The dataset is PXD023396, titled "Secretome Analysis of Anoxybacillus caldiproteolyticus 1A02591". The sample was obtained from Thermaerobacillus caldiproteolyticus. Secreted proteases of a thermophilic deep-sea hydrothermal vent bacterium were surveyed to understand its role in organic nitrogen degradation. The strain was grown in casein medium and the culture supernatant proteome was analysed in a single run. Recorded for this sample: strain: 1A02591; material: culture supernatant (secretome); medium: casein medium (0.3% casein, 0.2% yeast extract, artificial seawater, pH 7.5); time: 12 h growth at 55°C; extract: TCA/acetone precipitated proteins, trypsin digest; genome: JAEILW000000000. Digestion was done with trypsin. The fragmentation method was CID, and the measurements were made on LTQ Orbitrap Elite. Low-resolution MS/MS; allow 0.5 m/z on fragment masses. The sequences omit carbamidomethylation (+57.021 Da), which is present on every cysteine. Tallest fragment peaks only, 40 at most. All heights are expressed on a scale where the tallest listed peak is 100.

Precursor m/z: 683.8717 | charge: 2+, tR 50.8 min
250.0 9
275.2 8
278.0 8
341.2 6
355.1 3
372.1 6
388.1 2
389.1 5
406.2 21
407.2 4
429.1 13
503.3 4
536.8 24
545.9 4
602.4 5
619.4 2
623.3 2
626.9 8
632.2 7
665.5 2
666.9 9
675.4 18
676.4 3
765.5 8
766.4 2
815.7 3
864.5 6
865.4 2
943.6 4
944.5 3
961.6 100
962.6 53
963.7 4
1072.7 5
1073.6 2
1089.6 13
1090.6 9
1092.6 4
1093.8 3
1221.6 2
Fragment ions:
250.0: a2
275.2: y2
278.0: b2
388.1: b3-H2O
389.1: b3-NH3
406.2: b3
407.2: b3+i
536.8: y9-H2O^2 or y9-NH3^2
626.9: y10^2
943.6: y8-H2O
961.6: y8
962.6: y8+i
1072.7: y9-NH3
1073.6: y9-NH3+i
1089.6: y9
1090.6: y9+i
1092.6: b9
Putative peptide: NYQPVYVIDKK
Probability correct: 0.99
Formula: C64H99N15O18 | Intensity explained: 71% | Bond coverage: 4 of 10 | Species: Thermaerobacillus caldiproteolyticus